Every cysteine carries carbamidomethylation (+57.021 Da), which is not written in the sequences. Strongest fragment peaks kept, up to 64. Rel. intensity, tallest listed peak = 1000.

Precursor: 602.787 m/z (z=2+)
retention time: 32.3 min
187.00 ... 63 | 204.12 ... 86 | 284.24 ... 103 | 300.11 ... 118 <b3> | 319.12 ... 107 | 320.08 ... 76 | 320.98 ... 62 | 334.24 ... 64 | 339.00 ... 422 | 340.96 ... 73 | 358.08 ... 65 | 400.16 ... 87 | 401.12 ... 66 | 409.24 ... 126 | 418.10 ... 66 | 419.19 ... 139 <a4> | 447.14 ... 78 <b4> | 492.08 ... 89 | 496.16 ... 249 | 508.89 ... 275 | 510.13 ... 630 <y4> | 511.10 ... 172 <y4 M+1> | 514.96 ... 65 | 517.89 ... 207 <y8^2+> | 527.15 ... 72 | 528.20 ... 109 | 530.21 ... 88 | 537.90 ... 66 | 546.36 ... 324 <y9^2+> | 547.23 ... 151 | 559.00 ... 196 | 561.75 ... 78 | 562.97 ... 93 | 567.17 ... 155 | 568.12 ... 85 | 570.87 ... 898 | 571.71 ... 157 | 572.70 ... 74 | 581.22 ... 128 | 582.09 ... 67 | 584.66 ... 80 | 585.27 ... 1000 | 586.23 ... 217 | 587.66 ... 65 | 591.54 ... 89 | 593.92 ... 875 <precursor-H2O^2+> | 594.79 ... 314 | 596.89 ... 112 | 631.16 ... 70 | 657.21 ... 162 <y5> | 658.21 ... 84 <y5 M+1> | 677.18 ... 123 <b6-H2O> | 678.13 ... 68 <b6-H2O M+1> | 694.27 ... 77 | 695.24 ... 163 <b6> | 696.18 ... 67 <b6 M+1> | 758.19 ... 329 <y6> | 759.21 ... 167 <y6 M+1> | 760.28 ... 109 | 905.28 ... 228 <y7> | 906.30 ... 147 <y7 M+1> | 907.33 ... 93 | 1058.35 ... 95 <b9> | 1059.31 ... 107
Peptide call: LGEFTM[Oxidation]PEHK 0.99
PTMs: oxidation on M6 | Chemical formula: C53H81N13O17S | Matched intensity: 38% | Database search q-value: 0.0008 | From protein: Right origin-binding protein (rob, P0ACI1) | Protein positions: 120-129 | Protein's organism: Escherichia coli | Order not fixed by the main ion series: P7-H9

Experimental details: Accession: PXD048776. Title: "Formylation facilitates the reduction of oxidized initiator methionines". Taxonomy: Escherichia coli. Proteolytic enzyme: trypsin. The data were collected using CID fragmentation. MS2 resolution: low (0.5 m/z tolerance).